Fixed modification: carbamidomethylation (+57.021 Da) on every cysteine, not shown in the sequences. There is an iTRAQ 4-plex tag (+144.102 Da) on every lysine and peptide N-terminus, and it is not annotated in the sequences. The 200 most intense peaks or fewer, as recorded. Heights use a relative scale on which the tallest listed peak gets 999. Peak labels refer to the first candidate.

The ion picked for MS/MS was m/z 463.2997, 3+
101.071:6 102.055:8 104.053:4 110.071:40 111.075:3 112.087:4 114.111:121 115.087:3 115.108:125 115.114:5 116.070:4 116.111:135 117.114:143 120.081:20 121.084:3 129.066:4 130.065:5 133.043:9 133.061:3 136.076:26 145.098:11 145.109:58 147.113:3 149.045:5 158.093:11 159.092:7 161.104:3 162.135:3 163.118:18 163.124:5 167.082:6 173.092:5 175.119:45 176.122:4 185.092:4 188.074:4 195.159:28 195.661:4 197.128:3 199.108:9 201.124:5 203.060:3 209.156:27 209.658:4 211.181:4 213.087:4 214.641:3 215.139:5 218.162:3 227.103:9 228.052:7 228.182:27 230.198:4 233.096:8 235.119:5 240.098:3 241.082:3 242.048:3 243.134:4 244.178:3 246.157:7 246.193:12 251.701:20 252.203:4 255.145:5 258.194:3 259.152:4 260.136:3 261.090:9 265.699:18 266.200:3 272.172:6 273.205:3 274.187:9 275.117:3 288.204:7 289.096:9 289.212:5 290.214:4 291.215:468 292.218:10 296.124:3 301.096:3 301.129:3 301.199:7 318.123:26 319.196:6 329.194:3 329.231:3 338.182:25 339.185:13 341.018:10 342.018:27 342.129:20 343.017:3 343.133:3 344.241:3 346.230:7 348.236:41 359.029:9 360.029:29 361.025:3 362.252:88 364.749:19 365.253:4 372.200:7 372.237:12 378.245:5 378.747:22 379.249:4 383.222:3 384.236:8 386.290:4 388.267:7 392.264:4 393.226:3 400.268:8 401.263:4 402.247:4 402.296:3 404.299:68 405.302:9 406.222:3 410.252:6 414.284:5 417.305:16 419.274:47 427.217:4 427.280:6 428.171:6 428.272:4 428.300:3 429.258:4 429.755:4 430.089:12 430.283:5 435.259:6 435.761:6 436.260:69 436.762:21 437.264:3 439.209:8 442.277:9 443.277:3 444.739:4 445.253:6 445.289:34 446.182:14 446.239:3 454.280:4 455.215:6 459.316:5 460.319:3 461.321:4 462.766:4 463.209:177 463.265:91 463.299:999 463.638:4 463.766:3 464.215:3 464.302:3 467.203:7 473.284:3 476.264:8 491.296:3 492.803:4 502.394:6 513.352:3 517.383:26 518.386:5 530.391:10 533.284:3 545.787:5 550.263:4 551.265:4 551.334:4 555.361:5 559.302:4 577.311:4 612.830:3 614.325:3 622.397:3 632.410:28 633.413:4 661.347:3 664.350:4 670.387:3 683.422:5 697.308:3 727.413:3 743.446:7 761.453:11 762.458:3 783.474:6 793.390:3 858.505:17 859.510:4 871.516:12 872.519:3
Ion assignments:
291.215  y1
404.299  y2
517.383  y3
632.410  y4
761.453  y5
858.505  y6
417.305  b1
209.156  b1++
530.391  b2
265.699  b2++
378.747  b4++
871.516  b5
436.260  b5++
492.803  b6++
273.205  y1-H2O
274.187  y1-NH3
386.290  y2-H2O
743.446  y5-H2O
502.394  a2
463.299  prec+++
199.108  internal-PE-CO
227.103  internal-PE
342.129  internal-PED
455.215  internal-IPED
102.055  E immonium
145.109  whole tag
114.111  reporter
115.108  reporter
115.114  reporter
116.111  reporter
117.114  reporter
209.658  b1++ isotope
266.200  b2++ isotope
292.218  y1 isotope
343.133  internal-PED isotope
379.249  b4++ isotope
405.302  y2 isotope
436.762  b5++ isotope
437.264  b5++ 2nd isotope
463.638  prec+++ isotope
518.386  y3 isotope
633.413  y4 isotope
762.458  y5 isotope
859.510  y6 isotope
872.519  b5 isotope
Candidate: KIPEDILK
Probability correct: 99%
Runners-up: none
Modifications: only the fixed ones | Bond coverage: 7 of 7 | Organism: Mus musculus | Observed mass: 1386.877 Da

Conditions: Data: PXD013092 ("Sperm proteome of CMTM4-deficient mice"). Sample from Mus musculus. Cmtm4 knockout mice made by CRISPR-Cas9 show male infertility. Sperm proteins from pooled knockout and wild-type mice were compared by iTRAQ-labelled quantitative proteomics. Conditions of this sample: material: sperm; itraq mix: Cmtm4 knockout and wild type. Digest: trypsin. Instrument for these spectra: Q Exactive.